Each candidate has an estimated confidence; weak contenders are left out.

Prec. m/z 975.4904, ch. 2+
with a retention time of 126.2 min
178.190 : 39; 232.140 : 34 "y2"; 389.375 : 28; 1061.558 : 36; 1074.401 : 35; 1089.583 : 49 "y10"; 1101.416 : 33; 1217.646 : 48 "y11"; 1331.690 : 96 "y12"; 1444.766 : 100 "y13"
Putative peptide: GSMMVLNQLSNLETTVGR [90%]
Formula: C80H140N24O28S2
Error: -2.5 ppm
Explained intensity: 66%
Protein's organism: Homo sapiens
Order not shown by the fragments: G1-V5, L9-V16, G17-R18

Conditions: organism=Homo sapiens. Recorded for this sample: material: retinal pigment epithelium, organelle-enriched fraction; clinical group: early AMD (Minnesota Grading System stage 2). Proteins were subjected to digestion with trypsin. Mass spectrometer: Orbitrap Fusion Lumos.